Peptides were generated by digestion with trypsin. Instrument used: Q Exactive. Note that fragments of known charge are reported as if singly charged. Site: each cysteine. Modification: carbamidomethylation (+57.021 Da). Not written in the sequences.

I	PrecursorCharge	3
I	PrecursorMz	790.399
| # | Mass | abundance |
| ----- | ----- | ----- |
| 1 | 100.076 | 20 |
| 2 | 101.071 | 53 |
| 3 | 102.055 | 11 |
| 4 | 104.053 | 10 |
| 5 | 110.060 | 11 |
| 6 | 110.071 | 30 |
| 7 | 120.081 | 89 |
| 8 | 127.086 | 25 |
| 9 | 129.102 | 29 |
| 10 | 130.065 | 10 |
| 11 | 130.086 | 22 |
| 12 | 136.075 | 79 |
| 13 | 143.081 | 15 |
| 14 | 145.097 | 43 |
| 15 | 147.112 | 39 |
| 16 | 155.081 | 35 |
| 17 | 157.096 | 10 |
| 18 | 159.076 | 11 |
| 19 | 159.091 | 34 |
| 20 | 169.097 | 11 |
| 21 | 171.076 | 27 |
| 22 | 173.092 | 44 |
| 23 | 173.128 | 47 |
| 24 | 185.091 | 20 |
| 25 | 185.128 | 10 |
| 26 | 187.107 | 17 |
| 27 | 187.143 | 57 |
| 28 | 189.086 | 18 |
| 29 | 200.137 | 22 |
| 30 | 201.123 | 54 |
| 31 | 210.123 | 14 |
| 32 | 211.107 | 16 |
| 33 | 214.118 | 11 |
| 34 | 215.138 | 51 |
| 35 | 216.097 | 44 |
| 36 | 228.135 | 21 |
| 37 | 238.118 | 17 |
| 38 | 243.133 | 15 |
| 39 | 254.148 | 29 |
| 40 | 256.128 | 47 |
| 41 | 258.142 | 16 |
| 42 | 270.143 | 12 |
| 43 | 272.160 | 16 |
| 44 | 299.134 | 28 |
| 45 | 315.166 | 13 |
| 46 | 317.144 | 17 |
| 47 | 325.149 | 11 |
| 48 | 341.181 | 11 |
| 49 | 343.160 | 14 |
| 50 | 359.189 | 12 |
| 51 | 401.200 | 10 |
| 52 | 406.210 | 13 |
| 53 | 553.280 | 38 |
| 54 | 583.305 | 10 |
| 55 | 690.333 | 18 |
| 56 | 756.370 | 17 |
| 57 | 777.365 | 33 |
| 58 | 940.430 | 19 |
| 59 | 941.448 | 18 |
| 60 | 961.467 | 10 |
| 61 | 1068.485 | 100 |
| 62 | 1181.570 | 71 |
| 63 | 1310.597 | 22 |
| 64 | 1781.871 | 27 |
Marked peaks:
147.112	y1
406.210	y3
553.280	y4
690.333	y5
777.365	y6
940.430	y7
1068.485	y9
1181.570	y10
1310.597	y11
1781.871	y16
173.092	b2
129.102	y1-H2O
130.086	y1-NH3
258.142	y2-NH3
155.081	b2-H2O
256.128	b3-H2O
343.160	b4-H2O
145.097	a2
159.076	int. AS
169.097	int. VS-H2O
171.076	int. TS-H2O
173.128	int. SL-CO
185.128	int. LA
187.107	int. VS
189.086	int. TS
200.137	int. QV-CO
201.123	int. SL
215.138	int. LE-CO
216.097	int. SQ
228.135	int. QV
243.133	int. LE
254.148	int. SLA-H2O
272.160	int. SLA
299.134	int. TSQ-H2O
315.166	int. SQV
317.144	int. TSQ
359.189	int. SLAS
401.200	int. ASLE
101.071	Q immonium
102.055	E immonium
104.053	M immonium
110.071	H immonium
120.081	F immonium
136.075	Y immonium
Candidates:
* ATTSQVSLASLELGAYSHFMQK 0.99
PTMs: none
Molecular formula: C104H165N27O34S
Neutral mass: 2368.175 Da
Order not shown by the fragments: A1-T2, T3-V6, S7-L11, G14-A15, M20-Q21